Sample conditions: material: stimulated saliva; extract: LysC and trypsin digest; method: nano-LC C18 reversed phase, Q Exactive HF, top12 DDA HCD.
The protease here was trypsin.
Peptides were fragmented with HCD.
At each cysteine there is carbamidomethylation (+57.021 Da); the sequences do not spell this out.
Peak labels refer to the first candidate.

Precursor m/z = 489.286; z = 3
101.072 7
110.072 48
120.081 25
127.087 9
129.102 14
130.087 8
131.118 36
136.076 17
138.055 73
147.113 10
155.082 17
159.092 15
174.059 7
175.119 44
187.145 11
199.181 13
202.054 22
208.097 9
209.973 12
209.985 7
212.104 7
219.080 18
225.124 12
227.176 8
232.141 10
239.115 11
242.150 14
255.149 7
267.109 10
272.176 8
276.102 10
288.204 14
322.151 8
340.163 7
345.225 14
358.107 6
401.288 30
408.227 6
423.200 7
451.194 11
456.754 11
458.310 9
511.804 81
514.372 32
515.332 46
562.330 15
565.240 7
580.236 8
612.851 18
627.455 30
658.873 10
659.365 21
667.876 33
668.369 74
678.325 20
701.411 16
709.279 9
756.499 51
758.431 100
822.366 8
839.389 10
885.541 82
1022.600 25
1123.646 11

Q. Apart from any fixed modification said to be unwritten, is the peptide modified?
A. No, nothing to report.

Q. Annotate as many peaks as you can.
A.
175.119 y1+
288.204 y2+
401.288 y3+
514.372 y4+
627.455 y5+
756.499 y6+
885.541 y7+
1022.600 y8+
511.804 y8++
1123.646 y9+
562.330 y9++
612.851 y10++
242.150 b2+
839.389 b7+
667.876 y11-H2O++
668.369 y11-NH3++
225.124 b2-NH3+
822.366 b7-NH3+
199.181 internal-LL-CO
227.176 internal-LL
239.115 internal-TH
267.109 internal-HE
322.151 internal-TTH-H2O
340.163 internal-TTH
101.072 imm(Q)
110.072 imm(H)

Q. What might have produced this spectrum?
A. LQTTHEELLLLR
Estimated confidence: very strong, 99%
Not ruled out: none